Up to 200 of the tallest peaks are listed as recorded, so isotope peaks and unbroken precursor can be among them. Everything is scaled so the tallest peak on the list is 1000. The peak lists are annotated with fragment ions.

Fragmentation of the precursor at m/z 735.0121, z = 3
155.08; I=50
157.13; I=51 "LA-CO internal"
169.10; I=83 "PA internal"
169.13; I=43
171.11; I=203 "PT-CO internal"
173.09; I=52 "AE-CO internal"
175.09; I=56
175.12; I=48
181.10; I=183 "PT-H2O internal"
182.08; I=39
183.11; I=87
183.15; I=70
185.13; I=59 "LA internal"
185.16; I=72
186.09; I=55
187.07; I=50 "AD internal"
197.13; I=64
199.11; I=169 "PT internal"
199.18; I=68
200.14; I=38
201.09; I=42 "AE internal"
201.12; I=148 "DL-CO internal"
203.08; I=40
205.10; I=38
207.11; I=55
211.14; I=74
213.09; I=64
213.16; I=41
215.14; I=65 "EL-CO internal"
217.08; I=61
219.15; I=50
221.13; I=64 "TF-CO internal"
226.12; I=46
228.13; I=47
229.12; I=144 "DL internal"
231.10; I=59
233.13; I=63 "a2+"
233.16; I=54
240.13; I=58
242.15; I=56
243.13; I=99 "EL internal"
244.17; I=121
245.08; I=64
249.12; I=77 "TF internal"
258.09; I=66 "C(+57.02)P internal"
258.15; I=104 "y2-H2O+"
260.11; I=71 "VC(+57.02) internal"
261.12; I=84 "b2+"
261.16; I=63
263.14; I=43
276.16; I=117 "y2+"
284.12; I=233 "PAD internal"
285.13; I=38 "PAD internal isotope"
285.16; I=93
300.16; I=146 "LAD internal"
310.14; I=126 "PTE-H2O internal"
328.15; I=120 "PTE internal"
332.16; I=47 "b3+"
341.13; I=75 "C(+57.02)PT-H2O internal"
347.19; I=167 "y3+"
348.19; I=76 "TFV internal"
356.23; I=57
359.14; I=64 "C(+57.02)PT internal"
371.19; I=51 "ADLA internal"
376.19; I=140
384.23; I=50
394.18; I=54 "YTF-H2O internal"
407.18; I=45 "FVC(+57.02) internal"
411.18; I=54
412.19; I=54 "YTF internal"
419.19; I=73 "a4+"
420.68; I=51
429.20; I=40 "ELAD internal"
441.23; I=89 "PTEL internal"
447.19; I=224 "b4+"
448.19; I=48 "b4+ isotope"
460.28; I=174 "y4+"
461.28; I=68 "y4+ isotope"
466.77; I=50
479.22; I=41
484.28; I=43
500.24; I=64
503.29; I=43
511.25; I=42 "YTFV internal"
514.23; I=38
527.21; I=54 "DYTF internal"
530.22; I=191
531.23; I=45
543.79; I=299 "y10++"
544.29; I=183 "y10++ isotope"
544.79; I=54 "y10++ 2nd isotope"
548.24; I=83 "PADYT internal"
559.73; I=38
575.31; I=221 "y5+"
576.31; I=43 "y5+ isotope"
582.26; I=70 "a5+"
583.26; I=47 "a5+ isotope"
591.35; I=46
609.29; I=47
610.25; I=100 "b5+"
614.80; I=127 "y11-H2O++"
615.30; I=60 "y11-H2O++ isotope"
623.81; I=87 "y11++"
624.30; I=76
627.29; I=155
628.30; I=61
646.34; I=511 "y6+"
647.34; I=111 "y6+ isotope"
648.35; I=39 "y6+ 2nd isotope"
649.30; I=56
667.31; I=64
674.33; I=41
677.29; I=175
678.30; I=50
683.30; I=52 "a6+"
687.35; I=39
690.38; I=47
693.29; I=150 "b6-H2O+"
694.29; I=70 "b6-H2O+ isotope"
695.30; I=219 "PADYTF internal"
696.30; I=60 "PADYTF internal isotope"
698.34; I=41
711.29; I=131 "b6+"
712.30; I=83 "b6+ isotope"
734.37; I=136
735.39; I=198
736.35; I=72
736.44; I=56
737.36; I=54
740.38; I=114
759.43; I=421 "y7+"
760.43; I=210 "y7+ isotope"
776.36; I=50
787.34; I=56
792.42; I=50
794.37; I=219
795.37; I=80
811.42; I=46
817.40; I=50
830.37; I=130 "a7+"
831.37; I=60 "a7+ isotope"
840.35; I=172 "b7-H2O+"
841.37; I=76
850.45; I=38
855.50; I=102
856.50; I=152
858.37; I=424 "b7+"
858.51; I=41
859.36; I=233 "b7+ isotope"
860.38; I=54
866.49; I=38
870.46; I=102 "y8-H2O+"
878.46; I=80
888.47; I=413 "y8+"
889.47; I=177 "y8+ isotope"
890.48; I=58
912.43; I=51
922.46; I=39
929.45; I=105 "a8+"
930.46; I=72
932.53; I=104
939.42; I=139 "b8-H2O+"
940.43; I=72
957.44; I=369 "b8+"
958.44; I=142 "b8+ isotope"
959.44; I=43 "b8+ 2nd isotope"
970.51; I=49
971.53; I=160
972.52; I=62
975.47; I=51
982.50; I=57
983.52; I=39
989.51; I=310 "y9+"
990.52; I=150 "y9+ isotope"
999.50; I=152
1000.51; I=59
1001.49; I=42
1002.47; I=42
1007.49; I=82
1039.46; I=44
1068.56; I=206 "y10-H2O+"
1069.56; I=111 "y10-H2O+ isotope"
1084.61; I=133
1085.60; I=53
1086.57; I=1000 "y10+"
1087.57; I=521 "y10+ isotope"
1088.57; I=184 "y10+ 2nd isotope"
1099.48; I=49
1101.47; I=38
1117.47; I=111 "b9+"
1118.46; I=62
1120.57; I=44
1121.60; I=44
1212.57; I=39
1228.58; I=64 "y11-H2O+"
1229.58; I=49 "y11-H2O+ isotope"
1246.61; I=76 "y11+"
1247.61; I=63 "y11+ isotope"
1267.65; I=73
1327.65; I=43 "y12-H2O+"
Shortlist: {"YPADYTFVC(+57.02)PTELADLAEK": "99%"}
Mods: carbamidomethylation on C9; Theoretical neutral mass: 2202.0191 Da; Precursor mass error: -2.1 ppm; Intensity explained: 64%; Source protein: Alkyl hydroperoxide reductase C (ahpC1, O66779); Residues: 57-75; Protein's organism: Aquifex aeolicus; Order taken from the database: Y1-P2, E18-K19

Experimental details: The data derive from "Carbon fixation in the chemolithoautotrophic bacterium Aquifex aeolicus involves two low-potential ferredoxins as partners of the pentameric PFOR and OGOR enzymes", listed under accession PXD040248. The origin of the sample is Aquifex aeolicus. Experimental condition: strain: VF5; material: cells; medium: SME mineral medium with thiosulfate under H2/CO2; time: late exponential phase; extract: total protein extract (5% SDS), S-Trap digestion. The proteins underwent trypsin digestion. Acquired on Q Exactive with HCD.